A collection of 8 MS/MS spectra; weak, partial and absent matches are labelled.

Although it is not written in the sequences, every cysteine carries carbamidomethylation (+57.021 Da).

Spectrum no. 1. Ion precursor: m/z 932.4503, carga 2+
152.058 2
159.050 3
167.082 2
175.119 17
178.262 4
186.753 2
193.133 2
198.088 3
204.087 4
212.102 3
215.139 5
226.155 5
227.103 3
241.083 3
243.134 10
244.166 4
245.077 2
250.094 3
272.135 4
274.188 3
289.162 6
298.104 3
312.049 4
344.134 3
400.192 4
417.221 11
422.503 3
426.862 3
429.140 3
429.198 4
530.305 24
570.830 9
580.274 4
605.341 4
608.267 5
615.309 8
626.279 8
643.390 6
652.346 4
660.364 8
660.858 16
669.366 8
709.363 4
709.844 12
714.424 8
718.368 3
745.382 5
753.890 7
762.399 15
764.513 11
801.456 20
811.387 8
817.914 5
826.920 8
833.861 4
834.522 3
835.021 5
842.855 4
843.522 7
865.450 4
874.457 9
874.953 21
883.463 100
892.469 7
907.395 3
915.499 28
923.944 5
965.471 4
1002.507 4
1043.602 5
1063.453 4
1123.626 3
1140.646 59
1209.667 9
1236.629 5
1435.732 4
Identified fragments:
y1 +R: 175.119
y2 +N: 289.162
y3 +Q: 417.221
y4 +L: 530.305
y5 +I: 643.390
y6 +A: 714.424
y7 +S: 801.456
y8 +N: 915.499
y9 +K: 1043.602
y10 +P: 1140.646
y10²⁺: 570.830
y14²⁺: 811.387
b2 +LE: 243.134
b4 +AD: 429.198
b9: 1063.453
y2-NH3: 272.135
y3-NH3: 400.192
y10-NH3: 1123.626
y11-H3PO4: 1209.667
y11-H3PO4²⁺: 605.341
y12-H3PO4²⁺: 669.366
y12-NH3²⁺: 709.844
y14-H3PO4²⁺: 762.399
y15-H3PO4²⁺: 826.920
b6-H3PO4: 626.279
b9-H3PO4: 965.471
b12-H3PO4: 1236.629
a2: 215.139
precursor-H3PO4²⁺: 883.463
precursor-NH3²⁺: 923.944
int(PK): 226.155
Candidate peptides:
1) LEADQS(+79.97)PKNSAILQNR, 99%
PTMs: phosphorylation on S6
Molecular formula: C74H127N24O30P
Calculated mass: 1862.8888 Da

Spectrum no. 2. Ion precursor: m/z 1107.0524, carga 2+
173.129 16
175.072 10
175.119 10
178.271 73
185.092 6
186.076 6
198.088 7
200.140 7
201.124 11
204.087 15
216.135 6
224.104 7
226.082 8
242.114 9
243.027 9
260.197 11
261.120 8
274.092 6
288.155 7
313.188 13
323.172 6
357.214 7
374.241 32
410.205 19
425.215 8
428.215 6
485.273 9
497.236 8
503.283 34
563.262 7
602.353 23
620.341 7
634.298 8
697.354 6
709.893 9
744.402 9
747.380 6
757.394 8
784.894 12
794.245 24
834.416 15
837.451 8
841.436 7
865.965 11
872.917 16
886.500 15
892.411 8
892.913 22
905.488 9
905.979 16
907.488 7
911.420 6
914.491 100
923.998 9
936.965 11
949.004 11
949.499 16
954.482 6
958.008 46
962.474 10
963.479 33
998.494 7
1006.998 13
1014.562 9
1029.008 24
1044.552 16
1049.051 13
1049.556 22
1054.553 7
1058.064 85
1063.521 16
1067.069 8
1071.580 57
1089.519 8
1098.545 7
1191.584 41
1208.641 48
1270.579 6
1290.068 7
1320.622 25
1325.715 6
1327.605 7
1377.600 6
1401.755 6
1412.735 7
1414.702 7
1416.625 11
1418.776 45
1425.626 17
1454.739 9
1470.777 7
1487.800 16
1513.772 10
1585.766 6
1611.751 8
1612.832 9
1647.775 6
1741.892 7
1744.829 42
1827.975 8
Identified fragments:
y2 +LK: 260.197
y3 +N: 374.241
y4 +E: 503.283
y5 +V: 602.353
y8 +GQV: 886.500
y9 +Q: 1014.562
y10 +G: 1071.580
y11 +H: 1208.641
y13 +PI: 1418.776
y13²⁺: 709.893
y14 +S(+79.97): 1585.766
y18²⁺: 963.479
y19²⁺ +S: 1006.998
b2 +TV: 201.124
b3 +S: 288.155
b13: 1327.605
b16 +GQV: 1611.751
y3-NH3: 357.214
y4-H2O: 485.273
y10-NH3: 1054.553
y13-NH3: 1401.755
y14-H3PO4: 1487.800
y14-H3PO4²⁺: 744.402
y15-NH3²⁺: 834.416
y16-H3PO4²⁺: 837.451
y17-H3PO4²⁺: 865.965
y18-H3PO4: 1827.975
y18-H3PO4²⁺: 914.491
y18-H2O²⁺: 954.482
y19-H3PO4²⁺: 958.008
b8-H3PO4: 697.354
b10-H3PO4: 907.488
b11-H3PO4: 1044.552
b15-H3PO4: 1414.702
b16-H3PO4: 1513.772
b16-H3PO4²⁺: 757.394
b17-H3PO4: 1612.832
b18-H3PO4: 1741.892
a2: 173.129
precursor-H3PO4²⁺: 1058.064
precursor-NH3²⁺: 1098.545
int(SP): 185.092
int(SPG-H2O): 224.104
int(SPG): 242.114
Candidate peptides:
1) TVSPGSVS(+79.97)PIHGQGQVVENLK, 99%
PTMs: phosphorylation on S8
Molecular formula: C92H154N27O34P
Calculated mass: 2212.0889 Da

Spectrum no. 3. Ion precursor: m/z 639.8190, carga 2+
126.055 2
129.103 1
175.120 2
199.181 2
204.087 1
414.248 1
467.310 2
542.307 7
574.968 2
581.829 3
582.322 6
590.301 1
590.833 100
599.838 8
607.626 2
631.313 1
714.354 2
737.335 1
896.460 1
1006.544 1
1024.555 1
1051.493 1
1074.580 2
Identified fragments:
y1 +R: 175.120
y4 +PAA: 414.248
y5 +Q: 542.307
y7 +GD: 714.354
b6: 737.335
y9-H3PO4: 896.460
y10-H3PO4: 1024.555
b4-H3PO4: 467.310
b10-H3PO4: 1006.544
precursor-H3PO4²⁺: 590.833
precursor-NH3²⁺: 631.313
Candidate peptides:
1) RKLS(+79.97)GDQPAAR, 99%
PTMs: phosphorylation on S4
Molecular formula: C49H88N19O19P
Calculated mass: 1277.6241 Da

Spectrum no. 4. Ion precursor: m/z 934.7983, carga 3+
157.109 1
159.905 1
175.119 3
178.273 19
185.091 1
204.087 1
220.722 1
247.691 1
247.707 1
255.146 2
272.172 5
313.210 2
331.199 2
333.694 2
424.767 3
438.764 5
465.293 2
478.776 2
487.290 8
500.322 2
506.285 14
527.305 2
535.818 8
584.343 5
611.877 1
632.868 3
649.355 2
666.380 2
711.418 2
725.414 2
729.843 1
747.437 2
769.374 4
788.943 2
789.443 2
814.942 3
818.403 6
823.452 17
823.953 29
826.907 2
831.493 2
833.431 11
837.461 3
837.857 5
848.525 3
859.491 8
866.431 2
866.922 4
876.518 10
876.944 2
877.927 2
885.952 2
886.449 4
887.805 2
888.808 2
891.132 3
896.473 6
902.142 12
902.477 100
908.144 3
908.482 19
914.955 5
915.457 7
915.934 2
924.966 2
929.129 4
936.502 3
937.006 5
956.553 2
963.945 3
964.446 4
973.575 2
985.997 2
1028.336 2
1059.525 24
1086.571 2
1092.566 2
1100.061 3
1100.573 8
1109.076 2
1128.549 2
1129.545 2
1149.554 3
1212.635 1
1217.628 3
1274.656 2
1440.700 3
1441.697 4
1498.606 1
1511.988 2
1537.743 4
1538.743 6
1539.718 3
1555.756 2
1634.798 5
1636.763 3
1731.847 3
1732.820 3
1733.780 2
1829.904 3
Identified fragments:
y1 +R: 175.119
y2 +P: 272.172
y4 +PH: 506.285
y7 +PTE: 833.431
y9 +PE: 1059.525
y17²⁺: 963.945
b2 +RR: 313.210
b2²⁺: 157.109
b6: 666.380
b6²⁺: 333.694
b8 +PL: 876.518
b8²⁺: 438.764
b9 +P: 973.575
b9²⁺: 487.290
b10²⁺ +P: 535.818
b11²⁺ +P: 584.343
b12²⁺ +P: 632.868
b15²⁺ +PSQ: 788.943
y2-NH3: 255.146
y10-H3PO4: 1128.549
y13-H3PO4: 1440.700
y14-H3PO4: 1537.743
y14-H3PO4²⁺: 769.374
y15-H3PO4: 1634.798
y16-H3PO4: 1731.847
y16-H3PO4²⁺: 866.431
y17-H3PO4²⁺: 914.955
y24-H3PO4²⁺: 1274.656
b6-NH3: 649.355
b8-NH3: 859.491
b9-NH3: 956.553
b9-NH3²⁺: 478.776
b10-NH3²⁺: 527.305
b16-H3PO4²⁺: 823.452
b18-H3PO4²⁺: 936.502
a8: 848.525
precursor-H3PO4³⁺: 902.142
precursor-NH3³⁺: 929.129
b15²⁺ 13C: 789.443
b16-H3PO4²⁺ 13C: 823.953
y17-H3PO4²⁺ 13C: 915.457
b18-H3PO4²⁺ 13C: 937.006
y17²⁺ 13C: 964.446
y10-H3PO4 13C: 1129.545
y13-H3PO4 13C: 1441.697
y14-H3PO4 13C: 1538.743
Candidate peptides:
1) RRPGAQPLPPPPPSQS(+79.97)PEPTEPHPR, 98%
PTMs: phosphorylation on S16
Molecular formula: C120H189N38O38P
Calculated mass: 2801.3763 Da

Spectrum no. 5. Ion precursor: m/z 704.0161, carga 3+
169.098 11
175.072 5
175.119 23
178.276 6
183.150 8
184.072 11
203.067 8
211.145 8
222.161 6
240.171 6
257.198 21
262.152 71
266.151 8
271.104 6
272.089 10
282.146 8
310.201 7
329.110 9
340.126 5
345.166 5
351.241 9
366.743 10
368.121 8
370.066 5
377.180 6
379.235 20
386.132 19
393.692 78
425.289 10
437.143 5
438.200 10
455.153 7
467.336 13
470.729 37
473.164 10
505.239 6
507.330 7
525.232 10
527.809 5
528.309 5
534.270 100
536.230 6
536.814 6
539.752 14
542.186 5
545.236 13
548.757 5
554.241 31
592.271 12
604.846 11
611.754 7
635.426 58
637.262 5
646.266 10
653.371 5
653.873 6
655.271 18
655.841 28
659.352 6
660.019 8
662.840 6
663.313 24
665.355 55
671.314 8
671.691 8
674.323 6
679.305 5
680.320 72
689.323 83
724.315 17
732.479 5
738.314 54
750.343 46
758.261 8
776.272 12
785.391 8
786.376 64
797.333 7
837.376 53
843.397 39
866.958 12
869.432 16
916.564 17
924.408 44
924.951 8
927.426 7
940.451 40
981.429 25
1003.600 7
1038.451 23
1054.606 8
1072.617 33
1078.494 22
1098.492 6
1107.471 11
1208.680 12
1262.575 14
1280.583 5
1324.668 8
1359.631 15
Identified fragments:
y1 +R: 175.119
y2 +S: 262.152
y3 +D: 377.180
y4 +Q: 505.239
y5 +S: 592.271
y6 +P: 689.323
y6²⁺: 345.166
y7 +P: 786.376
y7²⁺: 393.692
y8 +G: 843.397
y9 +P: 940.451
y9²⁺: 470.729
y14²⁺: 738.314
y18²⁺: 927.426
b2 +KK: 257.198
b4 +PA: 425.289
b6 +PL: 635.426
b7 +P: 732.479
b7²⁺: 366.743
b9 +PS: 916.564
b10 +S: 1003.600
b13 +S(+79.97)PG: 1324.668
b13²⁺: 662.840
b18²⁺: 924.951
y6-H2O: 671.314
y11-H3PO4²⁺: 548.757
y13-H3PO4: 1280.583
b2-NH3: 240.171
b11-H3PO4: 1072.617
b11-H3PO4²⁺: 536.814
int(PA): 169.098
int(SS): 175.072
int(PL-CO): 183.150
int(DS): 203.067
int(PL): 211.145
int(PAP): 266.151
int(PPS): 282.146
int(PAPL): 379.235
int(PPSQD): 525.232
Candidate peptides:
1) KKPAPLPPSSS(+79.97)PGPPSQDSR, 85%
2) KKPAPLPPSS(+79.97)SPGPPSQDSR, 10%
PTMs: phosphorylation on S11
Molecular formula: C88H145N26O32P
Calculated mass: 2109.0256 Da

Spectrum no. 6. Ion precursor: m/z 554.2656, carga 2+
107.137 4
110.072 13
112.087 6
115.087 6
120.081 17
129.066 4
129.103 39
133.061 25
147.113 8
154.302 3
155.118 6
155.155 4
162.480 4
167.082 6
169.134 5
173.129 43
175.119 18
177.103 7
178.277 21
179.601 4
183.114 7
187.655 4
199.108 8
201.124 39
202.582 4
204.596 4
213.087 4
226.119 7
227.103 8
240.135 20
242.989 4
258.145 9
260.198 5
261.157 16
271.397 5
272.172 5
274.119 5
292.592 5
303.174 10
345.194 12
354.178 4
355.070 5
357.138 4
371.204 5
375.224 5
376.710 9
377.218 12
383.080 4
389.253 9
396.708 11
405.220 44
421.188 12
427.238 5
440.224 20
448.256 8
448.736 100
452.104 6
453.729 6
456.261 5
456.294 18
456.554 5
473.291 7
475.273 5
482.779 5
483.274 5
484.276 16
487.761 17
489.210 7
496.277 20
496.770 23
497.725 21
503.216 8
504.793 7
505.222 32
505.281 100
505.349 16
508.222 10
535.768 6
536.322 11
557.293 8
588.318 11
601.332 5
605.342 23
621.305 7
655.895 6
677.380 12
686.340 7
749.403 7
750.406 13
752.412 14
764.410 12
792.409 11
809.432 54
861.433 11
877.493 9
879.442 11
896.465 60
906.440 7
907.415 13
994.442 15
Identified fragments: nothing assigned
Candidate peptides: unassigned

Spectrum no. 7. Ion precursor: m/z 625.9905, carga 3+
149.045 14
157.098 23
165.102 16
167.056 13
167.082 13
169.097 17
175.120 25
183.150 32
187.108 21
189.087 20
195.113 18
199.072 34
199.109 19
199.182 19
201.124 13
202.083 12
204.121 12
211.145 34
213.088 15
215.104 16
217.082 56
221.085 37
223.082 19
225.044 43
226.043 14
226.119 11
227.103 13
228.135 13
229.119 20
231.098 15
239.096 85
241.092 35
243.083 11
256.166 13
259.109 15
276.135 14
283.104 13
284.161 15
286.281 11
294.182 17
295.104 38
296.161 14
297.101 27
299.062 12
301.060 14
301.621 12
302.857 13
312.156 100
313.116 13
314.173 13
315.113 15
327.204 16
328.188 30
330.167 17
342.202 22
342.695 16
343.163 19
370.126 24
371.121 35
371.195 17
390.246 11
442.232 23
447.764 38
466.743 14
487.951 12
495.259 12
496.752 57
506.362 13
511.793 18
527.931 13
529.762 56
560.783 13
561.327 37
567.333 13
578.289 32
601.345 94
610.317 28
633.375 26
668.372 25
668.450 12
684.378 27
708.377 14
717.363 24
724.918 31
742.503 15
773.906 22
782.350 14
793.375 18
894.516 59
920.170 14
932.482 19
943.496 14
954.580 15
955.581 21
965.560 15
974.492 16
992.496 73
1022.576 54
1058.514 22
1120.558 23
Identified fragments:
y3 +SRK: 390.246
y5 +PN: 601.345
y6 +T(+79.97): 782.350
y8 +PL: 992.496
y8²⁺: 496.752
y10 +GA: 1120.558
y10²⁺: 560.783
y11²⁺ +V: 610.317
y13²⁺ +DV: 717.363
y14²⁺ +I: 773.906
b2 +DT: 217.082
b3 +I: 330.167
y6-H3PO4: 684.378
y6-H3PO4²⁺: 342.695
y8-H3PO4: 894.516
y8-H2O: 974.492
y8-H3PO4²⁺: 447.764
y9-H3PO4: 965.560
y10-H3PO4: 1022.576
y10-H3PO4²⁺: 511.793
y11-H3PO4²⁺: 561.327
y13-H3PO4²⁺: 668.372
y14-H3PO4²⁺: 724.918
b2-H2O: 199.072
b3-H2O: 312.156
a2: 189.087
int(VG): 157.098
int(AP): 169.097
int(PL-CO): 183.150
int(DV-CO): 187.108
int(ID-CO): 201.124
int(NS): 202.083
int(PL): 211.145
int(DV): 215.104
int(GAP): 226.119
int(VGA): 228.135
int(ID): 229.119
int(VVG): 256.166
int(LT(+79.97)): 295.104
int(DVV): 314.173
int(VVGA): 327.204
int(IDV): 328.188
int(IID): 342.202
int(DVVG): 371.195
Candidate peptides:
1) DTIIDVVGAPLT(+79.97)PNSRK, 99%
PTMs: phosphorylation on T12
Molecular formula: C78H135N22O29P
Calculated mass: 1874.9503 Da

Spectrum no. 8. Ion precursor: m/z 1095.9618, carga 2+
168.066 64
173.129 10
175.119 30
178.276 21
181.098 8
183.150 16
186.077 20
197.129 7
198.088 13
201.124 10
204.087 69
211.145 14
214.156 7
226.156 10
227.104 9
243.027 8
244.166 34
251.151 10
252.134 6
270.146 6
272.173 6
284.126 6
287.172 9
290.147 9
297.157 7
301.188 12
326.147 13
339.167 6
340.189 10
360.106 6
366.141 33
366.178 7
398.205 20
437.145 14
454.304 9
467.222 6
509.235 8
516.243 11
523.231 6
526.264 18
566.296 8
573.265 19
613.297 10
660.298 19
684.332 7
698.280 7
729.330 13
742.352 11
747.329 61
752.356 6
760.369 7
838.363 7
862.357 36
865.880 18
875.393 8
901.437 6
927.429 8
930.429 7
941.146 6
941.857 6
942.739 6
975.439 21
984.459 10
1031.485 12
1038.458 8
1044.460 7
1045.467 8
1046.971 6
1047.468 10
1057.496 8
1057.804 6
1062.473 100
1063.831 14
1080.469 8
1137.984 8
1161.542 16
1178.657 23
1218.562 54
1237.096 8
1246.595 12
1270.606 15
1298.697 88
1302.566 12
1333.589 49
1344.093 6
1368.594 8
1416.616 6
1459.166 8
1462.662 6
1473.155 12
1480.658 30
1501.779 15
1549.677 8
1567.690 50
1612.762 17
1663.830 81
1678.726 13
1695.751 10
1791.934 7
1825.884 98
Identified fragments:
y1 +R: 175.119
y2 +D: 290.147
y4 +PE: 516.243
y5 +G: 573.265
y6 +S: 660.298
y7 +S: 747.329
y8 +D: 862.357
y9 +L: 975.439
y10 +S: 1062.473
y11 +V: 1161.542
y12 +G: 1218.562
y13 +D: 1333.589
y14 +F: 1480.658
y15 +S: 1567.690
y16 +Q: 1695.751
b2 +TV: 201.124
y10-H2O: 1044.460
y10-NH3²⁺: 523.231
y15-H2O: 1549.677
y16-NH3: 1678.726
b3-H3PO4: 270.146
b4-H3PO4: 398.205
b5-H3PO4: 526.264
b6-H3PO4: 613.297
b7-H3PO4: 760.369
b8-H3PO4: 875.393
b10-H3PO4: 1031.485
a2: 173.129
precursor-H3PO4²⁺: 1046.971
int(GPE): 284.126
y10-H2O 13C: 1045.467
precursor-H3PO4²⁺ 13C: 1047.468
Candidate peptides:
1) TVS(+79.97)QQSFDGVSLDSSGPEDR, 80%
2) T(+79.97)VSQQSFDGVSLDSSGPEDR, 20%

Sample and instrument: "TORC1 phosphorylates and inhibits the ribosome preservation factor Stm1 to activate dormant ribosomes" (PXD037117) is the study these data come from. Species in the dataset: Saccharomyces cerevisiae and Homo sapiens. Data acquired on Orbitrap Fusion Lumos.